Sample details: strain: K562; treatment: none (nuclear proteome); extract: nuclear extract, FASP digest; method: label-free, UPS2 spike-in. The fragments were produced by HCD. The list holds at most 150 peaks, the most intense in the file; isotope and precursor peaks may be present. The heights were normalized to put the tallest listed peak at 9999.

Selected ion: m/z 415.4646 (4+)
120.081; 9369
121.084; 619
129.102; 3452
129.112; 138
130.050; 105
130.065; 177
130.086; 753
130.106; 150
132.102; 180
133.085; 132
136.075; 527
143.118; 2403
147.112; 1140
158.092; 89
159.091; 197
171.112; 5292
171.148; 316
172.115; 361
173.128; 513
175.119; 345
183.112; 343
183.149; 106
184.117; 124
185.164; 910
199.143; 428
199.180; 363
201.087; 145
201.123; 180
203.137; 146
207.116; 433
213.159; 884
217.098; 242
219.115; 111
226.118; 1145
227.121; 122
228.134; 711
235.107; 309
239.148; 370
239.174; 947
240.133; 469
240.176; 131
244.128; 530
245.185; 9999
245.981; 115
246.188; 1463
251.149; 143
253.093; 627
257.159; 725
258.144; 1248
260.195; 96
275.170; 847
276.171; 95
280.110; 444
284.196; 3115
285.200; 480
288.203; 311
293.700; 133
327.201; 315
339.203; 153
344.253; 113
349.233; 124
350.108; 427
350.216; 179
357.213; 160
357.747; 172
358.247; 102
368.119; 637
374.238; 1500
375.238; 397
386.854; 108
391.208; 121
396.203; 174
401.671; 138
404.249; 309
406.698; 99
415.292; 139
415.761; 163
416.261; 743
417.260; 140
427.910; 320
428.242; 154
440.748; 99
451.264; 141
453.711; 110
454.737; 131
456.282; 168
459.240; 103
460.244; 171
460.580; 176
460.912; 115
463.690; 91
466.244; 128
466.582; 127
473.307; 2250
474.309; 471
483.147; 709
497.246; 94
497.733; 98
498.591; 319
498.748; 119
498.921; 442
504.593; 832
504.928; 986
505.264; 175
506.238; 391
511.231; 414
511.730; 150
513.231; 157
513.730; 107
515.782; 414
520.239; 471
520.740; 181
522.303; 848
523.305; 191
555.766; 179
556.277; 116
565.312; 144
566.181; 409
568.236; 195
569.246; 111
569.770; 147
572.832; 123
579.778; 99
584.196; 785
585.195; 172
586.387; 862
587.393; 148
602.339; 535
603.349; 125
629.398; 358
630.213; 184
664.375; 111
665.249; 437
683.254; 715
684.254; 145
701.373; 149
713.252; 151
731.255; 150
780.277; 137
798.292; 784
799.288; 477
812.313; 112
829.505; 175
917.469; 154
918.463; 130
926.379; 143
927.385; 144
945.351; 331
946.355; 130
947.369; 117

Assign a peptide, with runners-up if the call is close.
FDDHDTVDKIVVQK
Est. probability: 99%

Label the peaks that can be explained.
120.081 imm. F
121.084 imm. F iso1
129.102 y1-H2O
130.086 y1-NH3
147.112 y1
235.107 a2
257.159 y2-H2O
258.144 y2-NH3
275.170 y2
276.171 y2 iso1
293.700 y5++
327.201 int(VVQ)
349.233 y6-NH3++
357.213 y3-NH3
357.747 y6++
358.247 y6++ iso1
368.119 int(DDH)
374.238 y3
375.238 y3 iso1
427.910 y11+++
428.242 y11+++ iso1
456.282 y4-NH3
466.244 y12+++
466.582 y12+++ iso1
473.307 y4
474.309 y4 iso1
483.147 int(DDHD)
504.593 y13+++
504.928 y13+++ iso1
505.264 y13+++ iso2
572.832 y10++
586.387 y5
587.393 y5 iso1
630.213 b5
713.252 b6-H2O
731.255 b6
812.313 b7-H2O
829.505 y7
945.351 b8
946.355 b8 iso1

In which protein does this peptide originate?
Heterogeneous nuclear ribonucleoprotein A3 (HNRNPA3, P51991), residues 174 to 187.

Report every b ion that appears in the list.
b5, b6 and b8.

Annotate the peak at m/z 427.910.
What appears at m/z 427.910 is y11+++, namely the last 11 residues (HDTVDKIVVQK), charge 3+.

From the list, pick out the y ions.
y1, y2, y3, y4, y5, y6, y7, y10, y11, y12 and y13.